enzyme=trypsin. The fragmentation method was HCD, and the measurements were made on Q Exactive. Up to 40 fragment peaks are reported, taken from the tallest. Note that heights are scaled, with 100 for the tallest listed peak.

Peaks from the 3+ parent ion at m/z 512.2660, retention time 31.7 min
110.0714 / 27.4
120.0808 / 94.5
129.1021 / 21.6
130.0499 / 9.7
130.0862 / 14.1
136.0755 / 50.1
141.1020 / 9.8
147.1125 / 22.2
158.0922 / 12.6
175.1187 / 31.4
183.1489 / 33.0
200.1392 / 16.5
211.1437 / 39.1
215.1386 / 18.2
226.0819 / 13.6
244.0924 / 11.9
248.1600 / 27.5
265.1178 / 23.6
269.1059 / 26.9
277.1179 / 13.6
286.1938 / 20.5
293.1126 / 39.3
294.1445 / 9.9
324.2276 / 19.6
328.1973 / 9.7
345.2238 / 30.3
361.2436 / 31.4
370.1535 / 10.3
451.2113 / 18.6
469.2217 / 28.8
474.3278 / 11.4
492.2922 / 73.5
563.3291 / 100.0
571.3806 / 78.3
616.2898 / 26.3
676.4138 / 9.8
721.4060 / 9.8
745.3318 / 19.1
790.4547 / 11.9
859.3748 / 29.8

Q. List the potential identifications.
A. HMTVFENIAFGLR
How sure: 99%

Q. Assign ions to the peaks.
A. {"y1 +R": 175.1187, "y3 +GL": 345.2238, "y4 +F": 492.2922, "y5 +A": 563.3291, "y6 +I": 676.4138, "y7 +N": 790.4547, "b2 +HM": 269.1059, "b3 +T": 370.1535, "b4 +V": 469.2217, "b5 +F": 616.2898, "b6 +E": 745.3318, "b7 +N": 859.3748, "y1-NH3": 158.0922, "y3-NH3": 328.1973, "b4-H2O": 451.2113, "internal EN-H2O": 226.0819, "internal EN": 244.0924, "internal FE": 277.1179, "Imm-H": 110.0714, "Imm-F": 120.0808}

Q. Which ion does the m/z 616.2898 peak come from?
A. The ion b5 accounts for m/z 616.2898: the first 5 residues (HMTVF), charge 1+.

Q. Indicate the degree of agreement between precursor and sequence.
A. The calculated m/z comes out at 512.2660, for an error of 0.0 ppm.

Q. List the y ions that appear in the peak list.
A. y1, y3, y4, y5, y6 and y7.